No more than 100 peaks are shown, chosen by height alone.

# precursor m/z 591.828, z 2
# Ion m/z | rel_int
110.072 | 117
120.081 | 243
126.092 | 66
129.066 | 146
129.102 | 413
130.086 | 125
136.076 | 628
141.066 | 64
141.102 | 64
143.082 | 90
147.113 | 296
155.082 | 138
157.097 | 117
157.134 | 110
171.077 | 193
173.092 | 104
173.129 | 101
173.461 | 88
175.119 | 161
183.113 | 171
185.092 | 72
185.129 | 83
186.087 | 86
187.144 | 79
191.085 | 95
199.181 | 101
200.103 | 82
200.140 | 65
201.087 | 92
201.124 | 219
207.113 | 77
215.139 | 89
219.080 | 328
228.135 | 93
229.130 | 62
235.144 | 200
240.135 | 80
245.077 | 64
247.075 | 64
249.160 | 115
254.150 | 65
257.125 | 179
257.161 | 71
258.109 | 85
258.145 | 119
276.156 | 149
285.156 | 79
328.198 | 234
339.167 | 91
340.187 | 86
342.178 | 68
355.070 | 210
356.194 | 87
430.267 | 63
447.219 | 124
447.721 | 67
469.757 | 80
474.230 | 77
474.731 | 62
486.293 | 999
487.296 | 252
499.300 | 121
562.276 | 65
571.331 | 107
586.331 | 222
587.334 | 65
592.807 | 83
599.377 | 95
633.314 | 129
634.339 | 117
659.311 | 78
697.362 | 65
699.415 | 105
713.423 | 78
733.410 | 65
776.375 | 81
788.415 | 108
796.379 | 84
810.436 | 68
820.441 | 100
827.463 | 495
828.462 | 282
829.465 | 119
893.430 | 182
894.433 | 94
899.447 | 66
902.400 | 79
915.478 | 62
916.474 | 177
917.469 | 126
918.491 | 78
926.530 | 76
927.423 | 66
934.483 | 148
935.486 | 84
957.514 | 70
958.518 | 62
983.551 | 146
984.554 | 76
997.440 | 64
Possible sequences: unassigned
Measured neutral mass: 1181.641 Da

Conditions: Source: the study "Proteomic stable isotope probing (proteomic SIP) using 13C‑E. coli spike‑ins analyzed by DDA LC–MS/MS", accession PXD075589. Sample details: organism: mouse gut microbiome with Escherichia coli spike-in; material: feces peptides spiked with E. coli peptides; treatment: 13C-labeled E. coli peptide spike-in; dose: 2 atom% 13C. The proteins were cleaved with trypsin. The fragmentation method was HCD, and the measurements were made on Orbitrap Fusion.